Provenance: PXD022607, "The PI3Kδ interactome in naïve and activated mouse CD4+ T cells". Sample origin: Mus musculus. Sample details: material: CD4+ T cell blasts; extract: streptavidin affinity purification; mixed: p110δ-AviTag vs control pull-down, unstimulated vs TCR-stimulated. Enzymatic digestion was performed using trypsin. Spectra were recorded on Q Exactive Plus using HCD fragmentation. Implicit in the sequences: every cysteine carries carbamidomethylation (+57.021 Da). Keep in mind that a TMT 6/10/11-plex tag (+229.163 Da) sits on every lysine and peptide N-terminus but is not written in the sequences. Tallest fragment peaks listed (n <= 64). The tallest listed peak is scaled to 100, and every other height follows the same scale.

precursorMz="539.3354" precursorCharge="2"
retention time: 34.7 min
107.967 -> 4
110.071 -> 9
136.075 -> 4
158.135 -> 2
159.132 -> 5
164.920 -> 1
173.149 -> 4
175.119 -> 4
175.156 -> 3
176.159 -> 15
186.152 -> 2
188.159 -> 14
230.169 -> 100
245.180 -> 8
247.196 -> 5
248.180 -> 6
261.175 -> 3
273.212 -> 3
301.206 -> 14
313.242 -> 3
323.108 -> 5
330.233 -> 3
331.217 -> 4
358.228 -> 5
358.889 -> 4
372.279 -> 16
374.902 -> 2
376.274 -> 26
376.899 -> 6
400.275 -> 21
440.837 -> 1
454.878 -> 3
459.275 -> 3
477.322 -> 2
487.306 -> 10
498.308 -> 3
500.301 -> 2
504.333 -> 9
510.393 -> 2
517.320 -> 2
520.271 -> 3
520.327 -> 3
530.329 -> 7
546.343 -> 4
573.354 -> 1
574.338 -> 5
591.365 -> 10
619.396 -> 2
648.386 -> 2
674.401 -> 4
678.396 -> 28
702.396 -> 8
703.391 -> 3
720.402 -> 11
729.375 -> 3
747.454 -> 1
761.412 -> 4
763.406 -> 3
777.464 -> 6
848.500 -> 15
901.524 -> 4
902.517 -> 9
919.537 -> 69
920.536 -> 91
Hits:
* ASVSGAK - about even
* AVSSGAK - less likely
Precursor neutral mass: 1076.656 Da
Explained peaks for the first candidate:
230.169  tag ion
273.212  a(1)
301.206  b(1)
376.274  y(1)
487.306  b(3)
504.333  y(3)
530.329  precursor-18(2+)
546.343  a(4)
573.354  y(4)-18
574.338  b(4)
591.365  y(4)
674.401  a(6)
702.396  b(6)
777.464  y(6)